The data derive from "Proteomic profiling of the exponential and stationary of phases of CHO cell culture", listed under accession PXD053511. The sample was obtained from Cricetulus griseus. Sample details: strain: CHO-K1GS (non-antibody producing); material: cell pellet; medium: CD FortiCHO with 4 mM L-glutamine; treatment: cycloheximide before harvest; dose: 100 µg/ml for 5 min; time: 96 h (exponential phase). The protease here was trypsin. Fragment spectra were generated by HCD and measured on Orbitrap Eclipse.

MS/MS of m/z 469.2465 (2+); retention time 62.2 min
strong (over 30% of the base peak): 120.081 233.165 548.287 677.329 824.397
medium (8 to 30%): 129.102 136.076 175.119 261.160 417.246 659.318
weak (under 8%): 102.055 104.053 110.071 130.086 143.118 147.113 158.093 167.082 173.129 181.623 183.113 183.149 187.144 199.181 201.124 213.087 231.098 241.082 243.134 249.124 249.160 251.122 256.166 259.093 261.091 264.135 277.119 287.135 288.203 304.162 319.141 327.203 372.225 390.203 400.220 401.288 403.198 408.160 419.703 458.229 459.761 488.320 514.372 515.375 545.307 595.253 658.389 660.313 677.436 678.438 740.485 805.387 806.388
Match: LFEMIER - very high
Calculated mass: 936.4739 Da | Error: +4.9 ppm | Matched intensity: 74% | Bond coverage: 6 of 6 | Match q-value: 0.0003 | Residues whose order the peaks leave open: none
Ion assignments: Imm-E 102.055, Imm-M 104.053, Imm-F 120.081, y1-NH3 158.093, y1 175.119, a2 233.165, IE internal 243.134, FE-CO internal 249.124, EM internal 261.091, b2 261.160, FE internal 277.119, y2-NH3 287.135, y2 304.162, b3 390.203, y3-NH3 400.220, FEM internal 408.160, y3 417.246, y4 548.287, y5-H2O 659.318, y5 677.329, y6-H2O 806.388, y6 824.397